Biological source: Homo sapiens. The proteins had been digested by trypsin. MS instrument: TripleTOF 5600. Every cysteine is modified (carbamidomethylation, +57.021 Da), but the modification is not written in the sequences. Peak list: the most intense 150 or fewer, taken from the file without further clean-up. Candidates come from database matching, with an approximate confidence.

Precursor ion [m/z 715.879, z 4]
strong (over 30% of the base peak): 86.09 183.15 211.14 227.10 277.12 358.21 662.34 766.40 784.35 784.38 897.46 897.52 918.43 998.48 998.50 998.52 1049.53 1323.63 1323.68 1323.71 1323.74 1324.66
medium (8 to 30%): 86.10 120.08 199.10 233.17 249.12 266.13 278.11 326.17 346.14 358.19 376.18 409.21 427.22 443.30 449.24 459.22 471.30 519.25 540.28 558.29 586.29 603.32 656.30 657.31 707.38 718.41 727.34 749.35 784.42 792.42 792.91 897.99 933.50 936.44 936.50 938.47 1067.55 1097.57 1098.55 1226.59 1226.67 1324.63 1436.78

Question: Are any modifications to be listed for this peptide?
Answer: The answer is no.

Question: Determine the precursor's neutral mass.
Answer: Subtract 1.00728 from the m/z and multiply the result by 4: 2859.487 Da.

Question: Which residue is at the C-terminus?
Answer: Arginine (R)

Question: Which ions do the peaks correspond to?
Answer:
* 519.25 = y4
* 656.30 = y5
* 727.34 = y6
* 784.38 = y7
* 897.46 = y8
* 449.24 = y8(2+)
* 998.50 = y9
* 1097.57 = y10
* 1323.68 = y12
* 662.34 = y12(2+)
* 1436.78 = y13
* 792.42 = y14(2+)
* 277.12 = b2
* 376.18 = b3
* 603.32 = b5
* 766.40 = b6
* 1067.55 = b9
* 540.28 = y10-18(2+)
* 586.29 = b5-17
* 749.35 = b6-17
* 936.44 = b8-18
* 1049.53 = b9-18
* 1226.67 = b22-18(2+)
* 266.13 = GAH internal
* 326.17 = PEV internal
* 358.21 = PIF internal
* 427.22 = PEVT internal
* 471.30 = IPIF internal
* 120.08 = imm F

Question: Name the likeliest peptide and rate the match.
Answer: FEVLNYTSIPIFLPEVTIGAHQTDR (secure, 99%)

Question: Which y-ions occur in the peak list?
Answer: y4, y5, y6, y7, y8, y9, y10, y12, y13 and y14.

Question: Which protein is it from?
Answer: NADH dehydrogenase [ubiquinone] 1 alpha subcomplex subunit 10, mitochondrial (NDUFA10, O95299), residues 302 to 326.

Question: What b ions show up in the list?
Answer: b2, b3, b5, b6 and b9.